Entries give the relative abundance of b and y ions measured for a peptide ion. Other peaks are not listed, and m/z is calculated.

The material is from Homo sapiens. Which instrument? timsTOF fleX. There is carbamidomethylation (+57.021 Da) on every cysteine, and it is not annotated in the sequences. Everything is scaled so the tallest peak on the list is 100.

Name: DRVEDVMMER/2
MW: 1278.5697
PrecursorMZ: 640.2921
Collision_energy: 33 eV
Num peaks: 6
665.311 79 y5+
845.382 74 b7+
909.380 42 y7+
976.423 66 b8+
1008.449 100 y8+
1105.465 43 b9+

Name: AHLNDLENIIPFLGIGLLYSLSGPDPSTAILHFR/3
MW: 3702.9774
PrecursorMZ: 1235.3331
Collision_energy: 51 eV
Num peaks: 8
859.467 81 b16++
907.427 13 b8+
937.494 43 y17++
944.531 100 y8+
972.551 53 b18++
1020.511 62 b9+
1041.584 85 y9+
1133.595 73 b10+

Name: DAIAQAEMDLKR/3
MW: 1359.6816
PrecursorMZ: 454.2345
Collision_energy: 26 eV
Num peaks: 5
699.331 100 b7+
791.408 30 y6+
830.371 17 b8+
862.445 17 y7+
990.504 49 y8+

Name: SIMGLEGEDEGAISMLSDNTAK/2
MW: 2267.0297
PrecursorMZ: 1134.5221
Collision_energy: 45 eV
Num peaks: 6
502.269 81 b5+
879.424 62 y8+
932.403 71 b9+
966.456 67 y9+
1061.446 100 b10+
1079.540 76 y10+

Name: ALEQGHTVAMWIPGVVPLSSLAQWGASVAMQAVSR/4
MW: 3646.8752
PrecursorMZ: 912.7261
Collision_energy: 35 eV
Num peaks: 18
612.795 5 b11++
691.356 12 y6+
845.443 23 b16++
861.461 11 y8+
907.463 5 b9+
931.483 26 y18++
948.493 27 y9+
980.009 100 y19++
994.027 22 b19++
1019.530 37 y10+
1029.544 38 y20++
1038.504 27 b10+
1076.552 13 y11+
1107.589 29 y22++
1156.115 5 y23++
1193.633 11 b23++
1224.583 12 b11+
1337.667 26 b12+

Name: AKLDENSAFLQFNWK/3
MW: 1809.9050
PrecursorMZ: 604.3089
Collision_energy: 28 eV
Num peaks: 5
829.405 45 b8+
835.446 65 y6+
976.473 11 b9+
982.515 100 y7+
1053.552 65 y8+